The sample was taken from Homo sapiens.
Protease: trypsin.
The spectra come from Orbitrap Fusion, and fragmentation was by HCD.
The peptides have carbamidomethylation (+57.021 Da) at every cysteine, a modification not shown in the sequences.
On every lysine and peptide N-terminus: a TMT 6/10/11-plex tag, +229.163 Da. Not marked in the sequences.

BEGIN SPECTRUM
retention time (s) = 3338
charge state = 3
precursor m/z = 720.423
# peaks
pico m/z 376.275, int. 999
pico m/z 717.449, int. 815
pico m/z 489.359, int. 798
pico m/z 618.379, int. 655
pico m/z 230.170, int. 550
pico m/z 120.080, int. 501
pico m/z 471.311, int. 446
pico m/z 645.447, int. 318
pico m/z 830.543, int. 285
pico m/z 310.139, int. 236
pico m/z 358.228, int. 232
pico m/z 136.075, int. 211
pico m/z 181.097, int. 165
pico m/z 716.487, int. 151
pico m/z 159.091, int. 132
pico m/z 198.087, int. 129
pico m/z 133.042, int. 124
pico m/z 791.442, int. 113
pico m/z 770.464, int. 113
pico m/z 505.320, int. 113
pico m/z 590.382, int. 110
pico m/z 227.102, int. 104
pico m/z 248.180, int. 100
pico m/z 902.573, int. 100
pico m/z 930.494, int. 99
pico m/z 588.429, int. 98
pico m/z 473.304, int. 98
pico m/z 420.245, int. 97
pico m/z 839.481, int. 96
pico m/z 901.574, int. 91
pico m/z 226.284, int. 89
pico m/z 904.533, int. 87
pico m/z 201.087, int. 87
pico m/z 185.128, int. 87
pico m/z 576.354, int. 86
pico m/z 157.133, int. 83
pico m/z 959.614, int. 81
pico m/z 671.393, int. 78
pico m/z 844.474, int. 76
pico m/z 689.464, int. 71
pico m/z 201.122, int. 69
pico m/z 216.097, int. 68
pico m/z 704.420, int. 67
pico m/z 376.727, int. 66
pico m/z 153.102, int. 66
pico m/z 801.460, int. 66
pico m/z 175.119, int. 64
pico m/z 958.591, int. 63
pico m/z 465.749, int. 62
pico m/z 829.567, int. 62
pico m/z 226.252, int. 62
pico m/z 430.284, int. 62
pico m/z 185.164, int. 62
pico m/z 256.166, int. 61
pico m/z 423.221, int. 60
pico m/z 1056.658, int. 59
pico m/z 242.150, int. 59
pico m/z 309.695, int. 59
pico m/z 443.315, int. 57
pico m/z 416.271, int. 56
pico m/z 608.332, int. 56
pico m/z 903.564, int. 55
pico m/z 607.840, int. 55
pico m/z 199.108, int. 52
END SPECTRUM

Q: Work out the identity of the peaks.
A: immonium C(cam) at 133.042, whole tag at 230.170, y1 at 376.275, y2 at 505.320, y3 at 576.354, b5 at 671.393, y4 at 704.420, b6 at 770.464, y5 at 791.442, y6 at 904.533, b7 at 930.494

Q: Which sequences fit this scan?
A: TAAPTVCLLVLSQAEK - firm, 99%